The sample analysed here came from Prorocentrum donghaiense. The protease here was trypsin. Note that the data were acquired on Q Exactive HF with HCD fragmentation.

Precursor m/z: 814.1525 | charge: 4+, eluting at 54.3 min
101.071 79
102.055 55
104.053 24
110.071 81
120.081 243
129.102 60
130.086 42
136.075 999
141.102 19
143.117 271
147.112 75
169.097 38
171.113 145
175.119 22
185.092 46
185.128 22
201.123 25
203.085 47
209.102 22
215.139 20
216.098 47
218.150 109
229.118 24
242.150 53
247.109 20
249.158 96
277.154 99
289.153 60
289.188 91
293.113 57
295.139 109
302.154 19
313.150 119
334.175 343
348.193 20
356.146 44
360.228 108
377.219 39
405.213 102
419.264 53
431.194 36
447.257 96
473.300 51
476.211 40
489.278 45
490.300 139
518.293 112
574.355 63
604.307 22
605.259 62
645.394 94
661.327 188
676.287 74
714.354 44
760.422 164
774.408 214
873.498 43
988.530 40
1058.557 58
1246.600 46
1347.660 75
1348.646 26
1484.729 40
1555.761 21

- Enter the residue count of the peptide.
  Residues: 31.

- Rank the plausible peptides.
  GIYLAPSQYEAGFTSLAHTEEDIDATIAAAK, 0.99

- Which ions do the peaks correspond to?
  147.112 -> y1 +K | 218.150 -> y2 +A | 289.188 -> y3 +A | 360.228 -> y4 +A | 473.300 -> y5 +I | 574.355 -> y6 +T | 645.394 -> y7 +A | 760.422 -> y8 +D | 873.498 -> y9 +I | 988.530 -> y10 +D | 1246.600 -> y12 +EE | 1347.660 -> y13 +T | 1484.729 -> y14 +H | 1555.761 -> y15 +A | 171.113 -> b2 +GI | 334.175 -> b3 +Y | 447.257 -> b4 +L | 518.293 -> b5 +A | 129.102 -> y1-18 | 130.086 -> y1-17 | 201.123 -> y2-17 | 143.117 -> a2 | 419.264 -> a4 | 490.300 -> a5 | 141.102 -> internal-AP-28 | 169.097 -> internal-AP | 185.092 -> internal-PS | 185.128 -> internal-LA | 209.102 -> internal-AH | 215.139 -> internal-TI | 216.098 -> internal-SQ | 229.118 -> internal-DI | 249.158 -> internal-IY-28 | 277.154 -> internal-IY | 293.113 -> internal-YE | 295.139 -> internal-PSQ-18 | 313.150 -> internal-PSQ | 348.193 -> internal-YLA | 476.211 -> internal-PSQY | 605.259 -> internal-PSQYE | 101.071 -> Q immonium | 102.055 -> E immonium | 110.071 -> H immonium | 120.081 -> F immonium | 136.075 -> Y immonium

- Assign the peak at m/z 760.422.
  The ion observed at m/z 760.422 is y8. It represents the last 8 residues (DATIAAAK), charge 1+.